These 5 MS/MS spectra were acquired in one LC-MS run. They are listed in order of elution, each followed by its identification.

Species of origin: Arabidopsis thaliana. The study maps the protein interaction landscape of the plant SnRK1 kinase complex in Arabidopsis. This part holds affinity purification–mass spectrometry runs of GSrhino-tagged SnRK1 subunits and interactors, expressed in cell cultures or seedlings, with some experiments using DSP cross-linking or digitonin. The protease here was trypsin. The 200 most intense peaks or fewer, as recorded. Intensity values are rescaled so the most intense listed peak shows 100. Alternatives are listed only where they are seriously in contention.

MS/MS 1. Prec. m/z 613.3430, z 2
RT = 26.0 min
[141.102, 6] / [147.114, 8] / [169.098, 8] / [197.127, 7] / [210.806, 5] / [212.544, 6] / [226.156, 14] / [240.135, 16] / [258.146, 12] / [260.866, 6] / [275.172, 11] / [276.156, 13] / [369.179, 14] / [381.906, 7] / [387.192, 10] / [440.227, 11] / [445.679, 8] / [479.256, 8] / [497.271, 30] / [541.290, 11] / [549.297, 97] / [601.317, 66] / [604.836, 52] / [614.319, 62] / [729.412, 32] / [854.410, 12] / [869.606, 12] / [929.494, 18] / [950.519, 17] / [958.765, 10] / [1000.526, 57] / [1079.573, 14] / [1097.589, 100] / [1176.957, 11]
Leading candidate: KPAAEKPVEEK, 0.99
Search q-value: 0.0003
From protein: Histone H2B.6 (H2B, O23629)
Taxon: Arabidopsis thaliana
Matched peaks:
mz,ion
1097.59,y10
549.30,y10^2
601.32,y5
1000.53,y9
604.84,parent-NH3^2
729.41,y6
497.27,b5
929.49,y8
950.52,b9
240.14,b5-H2O^2
1079.57,b10
369.18,internal-PAAE
226.16,b2
276.16,y2
258.15,y2-H2O
387.19,y3-H2O
169.10,internal-PA
479.26,b5-H2O
147.11,y1
197.13,internal-PV
141.10,internal-PA-CO

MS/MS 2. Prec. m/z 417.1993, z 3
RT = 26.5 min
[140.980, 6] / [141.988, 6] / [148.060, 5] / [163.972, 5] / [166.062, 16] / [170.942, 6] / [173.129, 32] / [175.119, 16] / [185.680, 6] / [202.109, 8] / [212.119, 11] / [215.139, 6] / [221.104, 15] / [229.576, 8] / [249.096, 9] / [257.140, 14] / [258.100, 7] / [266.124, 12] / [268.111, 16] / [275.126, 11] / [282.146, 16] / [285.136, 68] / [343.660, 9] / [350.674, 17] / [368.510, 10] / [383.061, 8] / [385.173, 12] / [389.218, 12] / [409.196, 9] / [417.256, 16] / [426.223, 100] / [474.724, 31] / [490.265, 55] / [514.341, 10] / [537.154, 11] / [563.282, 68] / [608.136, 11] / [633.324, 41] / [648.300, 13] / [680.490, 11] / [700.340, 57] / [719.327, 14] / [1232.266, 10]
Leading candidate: FHQHHHHNR, 0.99
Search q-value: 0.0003
Matched peaks:
mz,ion
426.22,y3
285.14,b2
563.28,y4
700.34,y5
474.72,y7-NH3^2
350.67,y5^2
282.15,y4^2
175.12,y1
257.14,a2
266.12,internal-HQ
275.13,internal-HH
409.20,y3-NH3

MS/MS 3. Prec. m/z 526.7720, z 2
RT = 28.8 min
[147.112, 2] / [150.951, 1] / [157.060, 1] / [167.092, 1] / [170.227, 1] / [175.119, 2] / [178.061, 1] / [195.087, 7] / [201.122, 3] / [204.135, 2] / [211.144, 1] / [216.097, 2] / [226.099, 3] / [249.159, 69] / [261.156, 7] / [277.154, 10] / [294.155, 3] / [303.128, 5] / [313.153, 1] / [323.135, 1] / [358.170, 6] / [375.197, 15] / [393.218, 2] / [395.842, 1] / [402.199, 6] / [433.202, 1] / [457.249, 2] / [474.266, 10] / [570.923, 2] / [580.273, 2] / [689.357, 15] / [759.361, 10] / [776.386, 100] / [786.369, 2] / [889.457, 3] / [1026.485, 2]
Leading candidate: YISSQVNNK, 0.99
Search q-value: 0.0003
Matched peaks:
mz,ion
776.39,y7
249.16,a2
375.20,y3
689.36,y6
759.36,y7-NH3
277.15,b2
474.27,y4
261.16,y2
402.20,internal-SSQV
358.17,y3-NH3
303.13,internal-SSQ
201.12,internal-IS
147.11,y1
216.10,internal-SQ
433.20,b4-H2O

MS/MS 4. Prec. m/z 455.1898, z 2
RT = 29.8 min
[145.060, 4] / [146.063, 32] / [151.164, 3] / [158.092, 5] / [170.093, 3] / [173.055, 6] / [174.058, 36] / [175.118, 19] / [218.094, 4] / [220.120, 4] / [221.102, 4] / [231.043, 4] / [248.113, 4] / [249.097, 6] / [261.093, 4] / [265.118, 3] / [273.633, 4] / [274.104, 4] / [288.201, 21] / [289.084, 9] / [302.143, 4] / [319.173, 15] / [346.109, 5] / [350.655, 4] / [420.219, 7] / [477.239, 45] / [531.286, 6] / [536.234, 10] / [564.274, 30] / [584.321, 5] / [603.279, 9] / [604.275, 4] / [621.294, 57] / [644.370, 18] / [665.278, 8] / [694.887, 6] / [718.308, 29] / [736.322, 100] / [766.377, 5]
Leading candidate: [+42.0106]-MDGSGTGSR, 0.99
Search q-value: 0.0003
Matched peaks:
mz,ion
736.32,y8
621.29,y7
477.24,y5
174.06,b1
146.06,a1
564.27,y6
718.31,y8-H2O
175.12,y1
319.17,y3
603.28,y7-H2O
289.08,b2
420.22,y4
173.06,internal-DG
158.09,y1-NH3
346.11,b3
273.63,y6-H2O^2
302.14,y3-NH3
261.09,a2
145.06,internal-GS
604.28,y7-NH3

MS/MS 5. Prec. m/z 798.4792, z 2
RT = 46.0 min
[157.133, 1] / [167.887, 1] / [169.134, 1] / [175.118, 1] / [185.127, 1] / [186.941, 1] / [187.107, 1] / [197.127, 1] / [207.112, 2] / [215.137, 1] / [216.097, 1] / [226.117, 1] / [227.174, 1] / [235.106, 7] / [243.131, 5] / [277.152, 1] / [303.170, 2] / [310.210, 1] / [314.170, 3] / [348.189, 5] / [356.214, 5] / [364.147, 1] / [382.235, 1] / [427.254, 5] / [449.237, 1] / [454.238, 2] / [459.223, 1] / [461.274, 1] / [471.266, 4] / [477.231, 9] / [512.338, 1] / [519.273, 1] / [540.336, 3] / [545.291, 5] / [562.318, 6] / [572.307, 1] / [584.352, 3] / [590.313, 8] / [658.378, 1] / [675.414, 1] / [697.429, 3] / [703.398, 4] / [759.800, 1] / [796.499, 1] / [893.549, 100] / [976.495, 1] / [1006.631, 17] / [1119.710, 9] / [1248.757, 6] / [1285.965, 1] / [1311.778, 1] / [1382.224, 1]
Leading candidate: YALELLPVILPQAR, 0.99
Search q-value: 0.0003
Matched peaks:
mz,ion
893.55,y8
1006.63,y9
477.23,b4
1119.71,y10
590.31,b5
235.11,b2
562.32,a5
1248.76,y11
243.13,internal-LE
427.25,internal-ALEL
356.21,internal-LEL
348.19,b3
471.27,y4
703.40,b6
314.17,internal-ALE
584.35,y5
697.43,y6
454.24,y4-NH3
207.11,a2
175.12,y1
572.31,b5-H2O
185.13,internal-AL
459.22,b4-H2O
449.24,a4
796.50,y7
310.21,internal-LPV
215.14,internal-LE-CO
227.17,internal-LL
197.13,internal-PV
157.13,internal-AL-CO
226.12,internal-PQ
169.13,internal-PV-CO